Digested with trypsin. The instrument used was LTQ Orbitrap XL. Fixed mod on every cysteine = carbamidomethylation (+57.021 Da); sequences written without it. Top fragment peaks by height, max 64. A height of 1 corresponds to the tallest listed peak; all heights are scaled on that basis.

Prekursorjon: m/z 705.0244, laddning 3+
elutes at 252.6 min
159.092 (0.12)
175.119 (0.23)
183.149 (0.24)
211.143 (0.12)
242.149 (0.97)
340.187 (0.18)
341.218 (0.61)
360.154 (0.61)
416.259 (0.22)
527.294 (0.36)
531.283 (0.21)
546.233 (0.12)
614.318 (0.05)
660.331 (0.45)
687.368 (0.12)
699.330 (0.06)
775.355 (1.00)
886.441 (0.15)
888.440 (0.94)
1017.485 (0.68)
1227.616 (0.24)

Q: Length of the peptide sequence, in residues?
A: It has 17 residues.

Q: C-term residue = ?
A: R = arginine.

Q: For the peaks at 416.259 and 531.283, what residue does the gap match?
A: Observed difference: 115.024. Matching residue: aspartate (D). Residue mass: 115.027.

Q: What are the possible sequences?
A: LQVWPFDPLELDEDQLR
Estimated confidence: 99%

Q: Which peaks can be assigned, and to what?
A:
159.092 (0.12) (imm. W)
175.119 (0.23) (y1)
183.149 (0.24) (internal PL-CO)
211.143 (0.12) (internal PL)
242.149 (0.97) (b2)
340.187 (0.18) (internal PLE)
341.218 (0.61) (b3)
360.154 (0.61) (internal PFD)
416.259 (0.22) (y3)
527.294 (0.36) (b4)
531.283 (0.21) (y4)
546.233 (0.12) (internal WPFD)
614.318 (0.05) (y10^2+)
660.331 (0.45) (y5)
687.368 (0.12) (?)
699.330 (0.06) (internal PFDPLE)
775.355 (1.00) (y6)
886.441 (0.15) (b7)
888.440 (0.94) (y7)
1017.485 (0.68) (y8)
1227.616 (0.24) (y10)

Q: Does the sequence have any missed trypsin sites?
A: There are none.

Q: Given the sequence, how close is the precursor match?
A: With a calculated m/z of 705.0249, the error comes to -0.7 ppm.

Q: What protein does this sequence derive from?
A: Uncharacterized protein (PP_5489, A0A140FW43), residues 109 to 125.

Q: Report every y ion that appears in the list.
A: y1, y3, y4, y5, y6, y7, y8 and y10.